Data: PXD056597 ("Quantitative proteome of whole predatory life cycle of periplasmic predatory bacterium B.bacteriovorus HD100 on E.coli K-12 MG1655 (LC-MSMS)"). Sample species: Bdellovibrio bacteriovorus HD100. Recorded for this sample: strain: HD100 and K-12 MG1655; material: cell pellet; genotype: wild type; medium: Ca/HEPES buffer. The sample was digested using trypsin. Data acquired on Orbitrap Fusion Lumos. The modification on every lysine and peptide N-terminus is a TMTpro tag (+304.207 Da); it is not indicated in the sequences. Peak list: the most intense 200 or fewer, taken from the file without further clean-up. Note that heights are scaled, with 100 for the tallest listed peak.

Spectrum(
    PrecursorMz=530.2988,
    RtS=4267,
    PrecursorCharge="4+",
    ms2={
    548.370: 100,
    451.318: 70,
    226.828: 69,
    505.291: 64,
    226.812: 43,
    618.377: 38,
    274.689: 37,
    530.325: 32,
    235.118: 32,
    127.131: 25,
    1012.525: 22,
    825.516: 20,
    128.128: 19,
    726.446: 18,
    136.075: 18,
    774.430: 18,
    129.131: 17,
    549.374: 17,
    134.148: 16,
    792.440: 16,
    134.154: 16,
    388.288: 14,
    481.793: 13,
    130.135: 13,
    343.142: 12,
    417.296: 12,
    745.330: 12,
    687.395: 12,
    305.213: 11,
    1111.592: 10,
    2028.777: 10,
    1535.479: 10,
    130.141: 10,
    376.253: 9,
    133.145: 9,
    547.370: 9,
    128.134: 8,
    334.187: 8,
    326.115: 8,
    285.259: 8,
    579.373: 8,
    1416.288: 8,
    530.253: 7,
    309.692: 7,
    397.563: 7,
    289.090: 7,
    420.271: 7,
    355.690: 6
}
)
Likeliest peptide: AEISSYGVQMTVPK (0.99)
Modified residues: only the fixed ones | Formula: C82[13C]14H158N18[15N]4O28S | Precursor error: -1.3 ppm | Explained intensity: 60% | Bonds covered: 8 of 13 | Source protein: Putative transcriptional regulator (Bd3101, Q6MIQ0) | Position in protein: 258-271
Ion assignments: tag reporter at 127.13 | tag reporter at 128.13 | tag reporter at 128.13 | tag reporter at 129.13 | tag reporter at 130.14 | tag reporter at 130.14 | tag reporter at 133.15 | tag reporter at 134.15 | tag reporter at 134.15 | imm. Y at 136.08 | y2(2+) at 274.69 | tag ion at 305.21 | b1 at 376.25 | y1 at 451.32 | b2 at 505.29 | y2 at 548.37 | y2+i at 549.37 | b3 at 618.38 | b4-18 at 687.40 | b5-18 at 774.43 | b5 at 792.44 | b7 at 1012.53 | b8 at 1111.59